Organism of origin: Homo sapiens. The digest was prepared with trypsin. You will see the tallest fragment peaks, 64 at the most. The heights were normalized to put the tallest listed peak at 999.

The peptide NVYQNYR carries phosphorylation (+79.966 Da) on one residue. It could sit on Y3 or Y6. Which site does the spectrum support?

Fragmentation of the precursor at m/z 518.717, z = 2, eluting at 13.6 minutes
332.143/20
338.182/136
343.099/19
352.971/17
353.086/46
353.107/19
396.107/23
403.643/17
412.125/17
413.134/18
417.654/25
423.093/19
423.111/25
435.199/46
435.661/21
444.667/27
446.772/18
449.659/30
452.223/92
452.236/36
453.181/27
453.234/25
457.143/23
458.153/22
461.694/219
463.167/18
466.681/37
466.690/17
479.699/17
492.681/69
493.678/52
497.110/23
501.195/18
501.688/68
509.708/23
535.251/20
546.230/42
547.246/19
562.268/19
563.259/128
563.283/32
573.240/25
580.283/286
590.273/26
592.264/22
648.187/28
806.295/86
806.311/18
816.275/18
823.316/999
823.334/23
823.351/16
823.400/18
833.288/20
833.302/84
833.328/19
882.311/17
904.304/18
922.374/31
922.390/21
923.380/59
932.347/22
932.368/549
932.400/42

The ions y2 at 338.182, y3 at 452.223 and y4 at 580.283 fit Y3 and not Y6. The site is Y3, that is, NVY[+79.9663]QNYR.

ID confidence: very high, 99%
Interpreted peaks: 338.182 y2 | 452.223 y3 | 580.283 y4 | 823.316 y5 | 922.390 y6 | 461.694 y6^2 | 457.143 b3 | 435.199 y3-17 | 562.268 y4-18 | 563.259 y4-17 | 806.295 y5-17 | 403.643 y5-17^2 | 453.181 y6-17^2 | 509.708 precursor-18^2